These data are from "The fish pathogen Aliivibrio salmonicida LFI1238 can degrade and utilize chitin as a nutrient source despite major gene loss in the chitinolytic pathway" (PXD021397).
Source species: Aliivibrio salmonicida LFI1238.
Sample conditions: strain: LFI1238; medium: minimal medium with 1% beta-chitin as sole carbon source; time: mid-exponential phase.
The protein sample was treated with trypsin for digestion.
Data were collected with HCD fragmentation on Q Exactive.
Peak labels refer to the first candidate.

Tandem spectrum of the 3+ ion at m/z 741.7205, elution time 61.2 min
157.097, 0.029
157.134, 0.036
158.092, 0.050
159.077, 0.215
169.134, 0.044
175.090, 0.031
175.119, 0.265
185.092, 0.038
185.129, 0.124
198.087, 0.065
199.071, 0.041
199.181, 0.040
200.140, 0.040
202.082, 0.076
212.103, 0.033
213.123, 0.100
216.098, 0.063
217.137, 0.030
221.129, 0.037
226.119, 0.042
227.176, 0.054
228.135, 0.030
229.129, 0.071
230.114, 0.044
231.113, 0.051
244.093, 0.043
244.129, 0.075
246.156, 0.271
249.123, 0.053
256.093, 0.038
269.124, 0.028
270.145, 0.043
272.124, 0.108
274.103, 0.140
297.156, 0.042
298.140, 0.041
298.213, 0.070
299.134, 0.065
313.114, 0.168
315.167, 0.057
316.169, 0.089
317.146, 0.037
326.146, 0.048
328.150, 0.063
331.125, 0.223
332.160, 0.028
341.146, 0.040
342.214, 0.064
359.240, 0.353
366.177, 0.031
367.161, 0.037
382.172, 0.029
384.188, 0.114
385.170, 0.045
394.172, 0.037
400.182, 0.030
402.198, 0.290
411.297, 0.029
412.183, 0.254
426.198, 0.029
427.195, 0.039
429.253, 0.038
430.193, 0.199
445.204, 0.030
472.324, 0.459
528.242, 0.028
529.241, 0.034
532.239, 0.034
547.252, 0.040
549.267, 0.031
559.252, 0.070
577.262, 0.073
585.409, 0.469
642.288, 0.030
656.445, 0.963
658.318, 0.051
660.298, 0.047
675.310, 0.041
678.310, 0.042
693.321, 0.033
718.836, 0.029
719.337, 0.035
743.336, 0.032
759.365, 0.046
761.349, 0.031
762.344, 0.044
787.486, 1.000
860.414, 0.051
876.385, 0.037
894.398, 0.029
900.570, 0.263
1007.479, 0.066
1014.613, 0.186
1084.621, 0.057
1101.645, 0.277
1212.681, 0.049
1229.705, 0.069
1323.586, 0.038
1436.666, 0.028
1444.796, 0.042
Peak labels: y1 at 175.119 | y2 at 246.156 | y3 at 359.240 | y4 at 472.324 | y5 at 585.409 | y6 at 656.445 | y7 at 787.486 | y8 at 900.570 | y9 at 1014.613 | y10 at 1101.645 | y11 at 1229.705 | y14 at 1444.796 | b2 at 159.077 | b3 at 274.103 | b4 at 331.125 | b5 at 430.193 | b6 at 577.262 | b7 at 678.310 | b14 at 1323.586 | b15 at 1436.666 | y1-NH3 at 158.092 | y2-NH3 at 229.129 | y3-NH3 at 342.214 | y10-NH3 at 1084.621 | y11-NH3 at 1212.681 | b3-H2O at 256.093 | b4-H2O at 313.114 | b5-H2O at 412.183 | b6-H2O at 559.252 | b7-H2O at 660.298 | b8-H2O at 761.349 | a5 at 402.198 | a6 at 549.267 | internal GV at 157.097 | internal AL-CO at 157.134 | internal AL at 185.129 | internal QS-H2O at 198.087 | internal LL-CO at 199.181 | internal NL-CO at 200.140 | internal SN at 202.082 | internal TQ-H2O at 212.103 | internal QS at 216.098 | internal FT-CO at 221.129 | internal LL at 227.176 | internal NL at 228.135 | internal TQ at 230.114 | internal FT-H2O at 231.113 | internal ADG at 244.093 | internal FT at 249.123 | internal DGV at 272.124 | internal SNL-H2O at 297.156 | internal ALL at 298.213 | internal TQS-H2O at 299.134 | internal SNL at 315.167 | internal LMA at 316.169 | internal TQS at 317.146 | internal ALLL at 411.297 | internal LMAL at 429.253
Potential peptides:
* SADGVFTTGGTQSNLMALLLAR (99%)
Share of listed intensity explained: 82%
Bonds covered: 18 of 21
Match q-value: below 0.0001
Measured neutral mass: 2222.140 Da
Order not fixed by the main ion series: S1-A2, G9-T11